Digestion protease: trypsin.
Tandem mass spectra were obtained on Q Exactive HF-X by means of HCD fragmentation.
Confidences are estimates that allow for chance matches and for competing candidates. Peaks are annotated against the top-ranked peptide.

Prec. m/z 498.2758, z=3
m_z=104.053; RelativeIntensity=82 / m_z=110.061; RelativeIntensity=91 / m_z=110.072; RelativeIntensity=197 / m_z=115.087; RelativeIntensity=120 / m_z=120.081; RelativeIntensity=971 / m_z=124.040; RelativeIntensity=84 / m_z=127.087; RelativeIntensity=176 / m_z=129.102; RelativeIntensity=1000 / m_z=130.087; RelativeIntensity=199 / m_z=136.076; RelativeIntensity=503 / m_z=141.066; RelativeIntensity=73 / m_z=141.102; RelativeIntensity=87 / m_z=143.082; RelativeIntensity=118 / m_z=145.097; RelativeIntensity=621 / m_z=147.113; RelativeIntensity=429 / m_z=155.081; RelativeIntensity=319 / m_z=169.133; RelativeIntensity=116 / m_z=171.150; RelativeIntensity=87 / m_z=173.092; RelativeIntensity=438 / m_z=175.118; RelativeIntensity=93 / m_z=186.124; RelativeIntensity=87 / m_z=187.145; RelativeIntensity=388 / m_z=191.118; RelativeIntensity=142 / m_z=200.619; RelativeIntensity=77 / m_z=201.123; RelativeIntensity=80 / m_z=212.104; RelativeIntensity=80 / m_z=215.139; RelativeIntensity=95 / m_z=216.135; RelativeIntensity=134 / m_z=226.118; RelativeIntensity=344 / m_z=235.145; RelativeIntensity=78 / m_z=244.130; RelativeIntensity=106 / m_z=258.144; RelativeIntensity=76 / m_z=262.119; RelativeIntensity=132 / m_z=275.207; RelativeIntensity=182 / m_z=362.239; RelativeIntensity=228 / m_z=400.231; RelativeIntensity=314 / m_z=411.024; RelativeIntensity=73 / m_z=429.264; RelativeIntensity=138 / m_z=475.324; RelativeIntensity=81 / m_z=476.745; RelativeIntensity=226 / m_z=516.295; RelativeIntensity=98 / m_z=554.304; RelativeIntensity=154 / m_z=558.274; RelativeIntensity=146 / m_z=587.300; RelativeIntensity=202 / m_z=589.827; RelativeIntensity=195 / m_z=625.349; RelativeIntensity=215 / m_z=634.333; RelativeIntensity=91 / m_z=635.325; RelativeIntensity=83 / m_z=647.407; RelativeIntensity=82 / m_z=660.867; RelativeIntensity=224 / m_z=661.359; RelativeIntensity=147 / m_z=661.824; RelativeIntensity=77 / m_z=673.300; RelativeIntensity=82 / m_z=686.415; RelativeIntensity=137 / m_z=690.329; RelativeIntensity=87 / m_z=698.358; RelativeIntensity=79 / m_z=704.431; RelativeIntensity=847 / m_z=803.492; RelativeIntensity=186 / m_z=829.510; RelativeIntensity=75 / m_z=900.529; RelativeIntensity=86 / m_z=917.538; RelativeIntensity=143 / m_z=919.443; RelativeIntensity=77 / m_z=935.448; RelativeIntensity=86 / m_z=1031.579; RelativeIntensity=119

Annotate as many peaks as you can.
147.11 = y1 +K, 275.21 = y2 +K, 362.24 = y3 +S, 475.32 = y4 +I, 647.41 = y6 +TA, 704.43 = y7 +G, 803.49 = y8 +V, 917.54 = y9 +N, 1031.58 = y10 +N, 516.30 = y10 2+, 589.83 = y11 2+ +F, 625.35 = y12 2+ +A, 660.87 = y13 2+ +A, 173.09 = b2 +AT, 244.13 = b3 +A, 690.33 = b7, 129.10 = y1-H2O, 130.09 = y1-NH3, 686.42 = y7-H2O, 155.08 = b2-H2O, 226.12 = b3-H2O, 673.30 = b7-NH3, 145.10 = a2, 216.14 = a3, 115.09 = int(AA-CO), 143.08 = int(AA), 201.12 = int(IS), 258.14 = int(VGT), 262.12 = int(FN), 120.08 = F immonium

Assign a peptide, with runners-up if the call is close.
ATAAFNNVGTAISKK
Confidence: 99%